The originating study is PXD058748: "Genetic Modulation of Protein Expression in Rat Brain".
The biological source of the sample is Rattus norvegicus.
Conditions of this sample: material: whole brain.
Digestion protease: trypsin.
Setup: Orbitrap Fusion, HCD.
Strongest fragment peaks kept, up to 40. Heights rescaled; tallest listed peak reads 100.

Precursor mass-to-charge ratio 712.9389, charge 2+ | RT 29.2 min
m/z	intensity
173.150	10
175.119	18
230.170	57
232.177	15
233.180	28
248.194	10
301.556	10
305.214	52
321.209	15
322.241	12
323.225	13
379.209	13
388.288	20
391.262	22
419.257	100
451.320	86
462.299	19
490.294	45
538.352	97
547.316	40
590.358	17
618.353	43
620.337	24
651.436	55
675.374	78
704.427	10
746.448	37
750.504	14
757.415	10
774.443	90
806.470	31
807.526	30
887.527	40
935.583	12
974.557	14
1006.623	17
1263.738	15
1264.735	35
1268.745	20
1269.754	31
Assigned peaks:
451.320	y1 +K(+304.21)
538.352	y2 +S
651.436	y3 +I
750.504	y4 +V
807.526	y5 +G
935.583	y7 +GA
1006.623	y8 +A
419.257	b1 +(+304.21)-N
490.294	b2 +A
547.316	b3 +G
618.353	b4 +A
675.374	b5 +G
774.443	b6 +V
887.527	b7 +I
974.557	b8 +S
757.415	b6-NH3
391.262	a1
462.299	a2
590.358	a4
746.448	a6
704.427	precursor-NH3++
305.214	intact tag
Sequence: (+304.21)-NAGAGVISK(+304.21) (99%)
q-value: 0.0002
Protein: 60S ribosomal export protein NMD3 (Nmd3, F6PUQ7)
Residues: 372-380
Order not fixed by the main ion series: none